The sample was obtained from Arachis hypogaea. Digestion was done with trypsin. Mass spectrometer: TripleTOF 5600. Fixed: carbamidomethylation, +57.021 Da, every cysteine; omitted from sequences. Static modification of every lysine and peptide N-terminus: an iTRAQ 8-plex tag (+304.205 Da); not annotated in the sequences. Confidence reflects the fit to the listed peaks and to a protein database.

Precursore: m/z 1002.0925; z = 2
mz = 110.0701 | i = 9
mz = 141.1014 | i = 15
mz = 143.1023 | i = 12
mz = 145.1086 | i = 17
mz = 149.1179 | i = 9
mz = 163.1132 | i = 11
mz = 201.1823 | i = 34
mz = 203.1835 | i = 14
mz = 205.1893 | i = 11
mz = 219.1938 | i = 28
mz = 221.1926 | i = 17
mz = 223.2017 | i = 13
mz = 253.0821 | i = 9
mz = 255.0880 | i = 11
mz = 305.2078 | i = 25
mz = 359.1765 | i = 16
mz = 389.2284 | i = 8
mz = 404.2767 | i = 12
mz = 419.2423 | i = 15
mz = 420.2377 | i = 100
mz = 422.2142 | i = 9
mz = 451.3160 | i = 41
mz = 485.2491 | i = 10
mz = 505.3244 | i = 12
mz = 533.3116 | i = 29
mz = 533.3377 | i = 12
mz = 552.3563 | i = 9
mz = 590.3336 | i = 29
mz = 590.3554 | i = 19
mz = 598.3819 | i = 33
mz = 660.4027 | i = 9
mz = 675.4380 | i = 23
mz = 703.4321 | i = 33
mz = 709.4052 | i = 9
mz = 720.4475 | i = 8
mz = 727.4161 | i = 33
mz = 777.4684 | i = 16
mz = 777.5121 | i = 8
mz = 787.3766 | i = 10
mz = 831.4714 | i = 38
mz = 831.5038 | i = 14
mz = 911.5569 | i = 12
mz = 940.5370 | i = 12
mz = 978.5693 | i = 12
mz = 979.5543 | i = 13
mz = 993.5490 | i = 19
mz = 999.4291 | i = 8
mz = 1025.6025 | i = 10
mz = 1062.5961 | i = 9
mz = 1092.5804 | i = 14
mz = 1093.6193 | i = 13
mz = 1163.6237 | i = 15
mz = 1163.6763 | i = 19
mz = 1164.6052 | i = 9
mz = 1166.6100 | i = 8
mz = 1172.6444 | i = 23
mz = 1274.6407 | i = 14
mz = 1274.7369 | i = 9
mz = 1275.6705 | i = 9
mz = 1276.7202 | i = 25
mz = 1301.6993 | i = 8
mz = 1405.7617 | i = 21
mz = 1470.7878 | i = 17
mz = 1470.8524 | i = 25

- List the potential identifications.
  DIGLQFNAIEFK
Confidence: secure

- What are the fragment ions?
  b1: 420.2377
y1: 451.3160
a2: 505.3244
b3: 590.3554
y2: 598.3819
a4: 675.4380
b4: 703.4321
y3-H2O: 709.4052
y3: 727.4161
b5: 831.5038
y5: 911.5569
b6: 978.5693
p-NH3(2+): 993.5490
y6: 1025.6025
b7: 1092.5804
b8: 1163.6237
y7: 1172.6444
b9: 1276.7202
b10: 1405.7617
y10: 1470.8524

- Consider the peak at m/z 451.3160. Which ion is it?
  The identity of the m/z 451.3160 peak is y1: the last residue (K), charge 1+.